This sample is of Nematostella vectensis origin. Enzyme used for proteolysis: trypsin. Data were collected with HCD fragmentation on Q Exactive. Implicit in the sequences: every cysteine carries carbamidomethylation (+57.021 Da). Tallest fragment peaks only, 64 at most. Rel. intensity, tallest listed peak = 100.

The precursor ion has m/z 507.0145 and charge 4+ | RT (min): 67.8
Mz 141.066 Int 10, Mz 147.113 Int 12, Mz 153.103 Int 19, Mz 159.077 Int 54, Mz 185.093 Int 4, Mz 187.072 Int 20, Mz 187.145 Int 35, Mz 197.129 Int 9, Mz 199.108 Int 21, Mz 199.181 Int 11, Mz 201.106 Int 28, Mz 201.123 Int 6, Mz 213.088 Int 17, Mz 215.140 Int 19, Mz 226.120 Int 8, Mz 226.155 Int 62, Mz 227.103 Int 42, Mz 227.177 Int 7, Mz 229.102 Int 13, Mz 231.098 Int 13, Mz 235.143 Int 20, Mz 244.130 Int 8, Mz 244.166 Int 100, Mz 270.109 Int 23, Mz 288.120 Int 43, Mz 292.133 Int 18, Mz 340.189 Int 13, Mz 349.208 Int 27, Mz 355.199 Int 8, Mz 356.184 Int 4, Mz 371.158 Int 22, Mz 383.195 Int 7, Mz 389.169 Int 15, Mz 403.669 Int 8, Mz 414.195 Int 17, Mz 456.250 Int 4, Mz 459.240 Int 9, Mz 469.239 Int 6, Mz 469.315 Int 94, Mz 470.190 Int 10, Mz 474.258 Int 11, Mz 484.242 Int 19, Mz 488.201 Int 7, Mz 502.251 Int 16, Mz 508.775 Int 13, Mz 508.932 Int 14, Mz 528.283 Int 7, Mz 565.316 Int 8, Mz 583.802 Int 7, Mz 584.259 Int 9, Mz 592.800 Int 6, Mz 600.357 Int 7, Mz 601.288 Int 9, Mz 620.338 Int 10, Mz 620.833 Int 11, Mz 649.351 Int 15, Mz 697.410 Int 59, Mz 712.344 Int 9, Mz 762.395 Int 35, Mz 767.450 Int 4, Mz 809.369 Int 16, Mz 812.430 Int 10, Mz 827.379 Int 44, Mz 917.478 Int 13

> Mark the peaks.
* 147.113 = y1 +K
* 244.166 = y2 +P
* 469.315 = y4 +PK
* 600.357 = y5 +M
* 697.410 = y6 +P
* 349.208 = y6(2+)
* 812.430 = y7 +D
* 528.283 = y9(2+) +DK
* 592.800 = y10(2+) +E
* 649.351 = y11(2+) +I
* 762.395 = y13(2+) +PE
* 159.077 = b2 +TG
* 288.120 = b3 +E
* 389.169 = b4 +T
* 502.251 = b5 +L
* 226.155 = y2-H2O
* 583.802 = y10-H2O(2+)
* 141.066 = b2-H2O
* 270.109 = b3-H2O
* 371.158 = b4-H2O
* 484.242 = b5-H2O
* 474.258 = a5
* 185.093 = int(DP-CO)
* 187.072 = int(GE)
* 187.145 = int(TL-CO)
* 197.129 = int(TL-H2O)
* 199.108 = int(PE-CO)
* 201.106 = int(PM-CO)
* 213.088 = int(DP)
* 215.140 = int(TL)
* 227.103 = int(PE)
* 229.102 = int(PM)
* 231.098 = int(ET)
* 244.130 = int(DK)
* 340.189 = int(LPE)
* 488.201 = int(EDKD)
* 584.259 = int(PEIED)

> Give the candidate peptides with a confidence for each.
1. TGETLPEIEDKDPMPKPK (secure, 99%)

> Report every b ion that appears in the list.
b2, b3, b4 and b5.

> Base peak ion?
m/z 244.166 is assigned as y2, that is, the last 2 residues (PK), charge 1+.